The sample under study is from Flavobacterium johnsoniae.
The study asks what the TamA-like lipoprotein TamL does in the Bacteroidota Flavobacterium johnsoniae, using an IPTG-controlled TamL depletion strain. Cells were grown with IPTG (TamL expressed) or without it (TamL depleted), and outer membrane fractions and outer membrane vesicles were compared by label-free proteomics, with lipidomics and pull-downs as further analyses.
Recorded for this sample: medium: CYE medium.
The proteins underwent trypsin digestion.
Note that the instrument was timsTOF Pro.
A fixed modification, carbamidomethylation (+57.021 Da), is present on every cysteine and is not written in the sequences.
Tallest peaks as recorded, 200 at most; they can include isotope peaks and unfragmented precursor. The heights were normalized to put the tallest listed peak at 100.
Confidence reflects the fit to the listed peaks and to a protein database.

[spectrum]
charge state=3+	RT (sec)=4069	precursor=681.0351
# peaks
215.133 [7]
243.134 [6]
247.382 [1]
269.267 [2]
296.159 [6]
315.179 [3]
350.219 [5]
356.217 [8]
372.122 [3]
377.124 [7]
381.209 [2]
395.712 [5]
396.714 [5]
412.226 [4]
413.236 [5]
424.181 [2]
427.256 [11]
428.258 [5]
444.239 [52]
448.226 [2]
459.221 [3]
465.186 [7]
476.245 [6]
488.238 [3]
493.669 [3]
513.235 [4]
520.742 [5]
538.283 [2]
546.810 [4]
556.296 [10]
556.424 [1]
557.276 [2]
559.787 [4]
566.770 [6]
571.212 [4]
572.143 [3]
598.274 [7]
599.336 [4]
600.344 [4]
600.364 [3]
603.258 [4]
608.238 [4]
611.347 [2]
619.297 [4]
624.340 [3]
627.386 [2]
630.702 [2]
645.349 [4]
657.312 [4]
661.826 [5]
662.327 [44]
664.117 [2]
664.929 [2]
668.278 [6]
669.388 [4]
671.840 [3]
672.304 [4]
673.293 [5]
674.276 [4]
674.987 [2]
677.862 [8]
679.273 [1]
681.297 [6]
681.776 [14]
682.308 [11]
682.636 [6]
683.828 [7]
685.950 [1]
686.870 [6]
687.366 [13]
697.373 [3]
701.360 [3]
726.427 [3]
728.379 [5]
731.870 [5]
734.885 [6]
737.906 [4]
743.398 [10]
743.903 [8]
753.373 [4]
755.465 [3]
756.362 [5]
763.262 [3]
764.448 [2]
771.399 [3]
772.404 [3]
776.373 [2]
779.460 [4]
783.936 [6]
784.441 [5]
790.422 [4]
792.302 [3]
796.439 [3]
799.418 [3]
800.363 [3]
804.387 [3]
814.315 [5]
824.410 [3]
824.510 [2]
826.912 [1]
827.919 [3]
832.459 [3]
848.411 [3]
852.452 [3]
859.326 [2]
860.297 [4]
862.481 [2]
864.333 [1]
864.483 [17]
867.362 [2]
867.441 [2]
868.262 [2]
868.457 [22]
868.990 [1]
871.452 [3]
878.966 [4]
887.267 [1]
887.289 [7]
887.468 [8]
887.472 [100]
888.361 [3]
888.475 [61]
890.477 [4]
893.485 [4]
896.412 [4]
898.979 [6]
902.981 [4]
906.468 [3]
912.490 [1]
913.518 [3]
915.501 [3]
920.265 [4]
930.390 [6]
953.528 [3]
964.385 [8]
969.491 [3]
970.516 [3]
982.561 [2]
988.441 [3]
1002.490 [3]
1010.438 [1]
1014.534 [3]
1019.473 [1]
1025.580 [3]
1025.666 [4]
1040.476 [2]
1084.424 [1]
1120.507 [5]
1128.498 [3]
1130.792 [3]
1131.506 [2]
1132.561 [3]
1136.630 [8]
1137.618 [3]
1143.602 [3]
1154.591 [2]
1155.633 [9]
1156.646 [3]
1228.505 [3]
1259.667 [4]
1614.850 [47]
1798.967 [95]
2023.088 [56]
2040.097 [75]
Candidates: {"ELAIEILKEDPKWTEAR": "near certain"}
Modifications: none
Chemical formula: C92H149N23O29
Calculated monoisotopic mass: 2040.0892 Da
Matched intensity: 46%
Cleavages seen: 10 of 16
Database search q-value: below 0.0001
Protein: Murein L,D-transpeptidase YcbB/YkuD (SAMN05444388_102545, A0A1M5JI62)
Residues: 451-467
Peaks accounted for:
| m/z | ion |
|---|---|
| 476.245 | y4+ |
| 662.327 | y5+ |
| 790.422 | y6+ |
| 395.712 | y6++ |
| 887.472 | y7+ |
| 444.239 | y7++ |
| 1002.490 | y8+ |
| 686.870 | y11++ |
| 743.398 | y12++ |
| 1614.850 | y13+ |
| 864.483 | y14++ |
| 1798.967 | y15+ |
| 243.134 | b2+ |
| 427.256 | b4+ |
| 556.296 | b5+ |
| 669.388 | b6+ |
| 459.221 | y4-NH3+ |
| 772.404 | y6-H2O+ |
| 557.276 | y9-H2O++ |
| 677.862 | y11-H2O++ |
| 734.885 | y12-NH3++ |
| 799.418 | y13-NH3++ |
| 296.159 | b3-H2O+ |
| 538.283 | b5-H2O+ |
| 764.448 | b7-H2O+ |
| 1136.630 | b10-H2O+ |
| 1137.618 | b10-NH3+ |
| 315.179 | int(KW) |
| 356.217 | int(IEI) |
| 428.258 | b4+ isotope |
| 743.903 | y12++ isotope |
| 888.475 | y7+ isotope |